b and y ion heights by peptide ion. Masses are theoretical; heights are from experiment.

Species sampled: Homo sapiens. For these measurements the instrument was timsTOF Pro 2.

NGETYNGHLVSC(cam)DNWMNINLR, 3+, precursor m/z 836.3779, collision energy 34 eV
301.114 521 b3
380.710 779 y6^2+
402.162 338 b4
402.246 430 y3
473.750 999 y7^2+
493.720 601 b9^2+
515.330 317 y4
565.225 392 b5
629.373 564 y5
668.300 876 y10^2+
711.816 408 y11^2+
760.413 542 y6
781.320 494 b14^2+
873.349 424 b8
874.360 457 b15^2+
914.933 564 y15^2+
946.493 451 y7
971.954 505 y16^2+
986.433 618 b9
1053.486 124 y17^2+
1060.536 290 y8
1104.010 591 y18^2+
1168.531 698 y19^2+
1175.563 150 y9
1335.593 252 y10
1422.625 628 y11
1561.634 118 b14

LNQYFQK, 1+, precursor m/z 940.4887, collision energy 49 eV
356.193 999 b3
422.240 541 y3
519.256 331 b4
585.303 675 y4
713.362 522 y5
794.383 846 b6
827.405 694 y6

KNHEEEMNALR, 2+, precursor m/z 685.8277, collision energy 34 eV
380.204 638 b3
604.324 495 y5
733.366 739 y6
862.409 655 y7
898.372 806 b7
991.451 999 y8
1128.510 495 y9

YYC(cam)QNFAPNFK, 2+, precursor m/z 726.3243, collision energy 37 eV
294.181 494 y2
408.224 364 y3
487.165 552 b3
505.277 999 y4
576.314 619 y5
723.382 395 y6
837.425 578 y7
876.334 359 b6
965.484 713 y8
1125.515 208 y9

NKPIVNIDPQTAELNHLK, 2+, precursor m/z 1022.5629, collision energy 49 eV
397.256 999 y3
453.282 506 b4
511.299 561 y4
552.350 308 b5
666.393 432 b6
753.425 358 y6
779.477 530 b7
824.462 401 y7
894.504 542 b8
925.510 197 y8
1150.621 469 y10
1265.648 321 y11
1378.733 111 y12
1492.775 586 y13

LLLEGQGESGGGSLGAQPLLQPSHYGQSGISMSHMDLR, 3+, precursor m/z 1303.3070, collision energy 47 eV
288.203 813 y2
711.404 267 b7
758.361 502 y6
840.446 509 b8
951.933 887 y17^2+
1072.504 571 y19^2+
1177.573 521 y21^2+
1185.575 385 b13
1305.631 999 y24^2+